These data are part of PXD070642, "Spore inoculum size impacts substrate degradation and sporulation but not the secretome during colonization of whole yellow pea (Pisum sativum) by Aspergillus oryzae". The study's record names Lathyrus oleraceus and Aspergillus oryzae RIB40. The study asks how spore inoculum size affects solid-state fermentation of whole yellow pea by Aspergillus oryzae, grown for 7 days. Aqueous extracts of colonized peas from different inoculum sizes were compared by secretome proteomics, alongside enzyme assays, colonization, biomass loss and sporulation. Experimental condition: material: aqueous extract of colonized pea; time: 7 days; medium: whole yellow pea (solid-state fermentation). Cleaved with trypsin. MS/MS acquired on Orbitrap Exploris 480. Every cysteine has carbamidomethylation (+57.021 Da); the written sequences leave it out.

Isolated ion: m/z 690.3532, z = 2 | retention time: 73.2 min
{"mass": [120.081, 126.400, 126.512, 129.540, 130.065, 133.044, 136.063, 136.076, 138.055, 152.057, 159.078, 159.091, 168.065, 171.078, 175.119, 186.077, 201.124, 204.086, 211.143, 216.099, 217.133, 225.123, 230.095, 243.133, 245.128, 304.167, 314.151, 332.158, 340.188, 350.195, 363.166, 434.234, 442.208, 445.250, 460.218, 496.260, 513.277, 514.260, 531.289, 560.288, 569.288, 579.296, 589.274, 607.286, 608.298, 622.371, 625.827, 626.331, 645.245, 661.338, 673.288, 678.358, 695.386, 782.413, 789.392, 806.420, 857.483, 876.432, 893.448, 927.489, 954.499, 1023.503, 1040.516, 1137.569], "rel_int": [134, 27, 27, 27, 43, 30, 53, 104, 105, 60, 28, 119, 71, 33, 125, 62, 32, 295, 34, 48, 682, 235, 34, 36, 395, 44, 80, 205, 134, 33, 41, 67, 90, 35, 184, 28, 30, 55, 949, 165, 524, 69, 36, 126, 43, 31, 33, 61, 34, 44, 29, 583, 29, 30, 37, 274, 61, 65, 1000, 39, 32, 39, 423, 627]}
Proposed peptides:
  [Acetyl]-SLPFSQFPSTAR: 0.99
Modified residues: acetylation on the N-terminus; Calculated monoisotopic mass: 1378.6881 Da; Share of listed intensity explained: 78%; From protein: DNA, SC005 (AO090005001384, Q2UQ56); Position in protein: 2-13; Taxon: Aspergillus oryzae
Explained peaks: 175.119 y1 | 434.234 y4 | 531.289 y5 | 678.358 y6 | 806.420 y7 | 893.448 y8 | 1040.516 y9 | 1137.569 y10 | 569.288 y10++ | 625.827 y11++ | 243.133 b2 | 340.188 b3 | 513.277 y5-H2O | 514.260 y5-NH3 | 789.392 y7-NH3 | 560.288 y10-H2O++ | 225.123 b2-H2O | 211.143 internal LP | 216.099 internal SQ | 217.133 internal PF-CO | 245.128 internal PF | 314.151 internal PFS-H2O | 332.158 internal PFS | 363.166 internal FSQ | 460.218 internal PFSQ | 607.286 internal PFSQF | 120.081 F immonium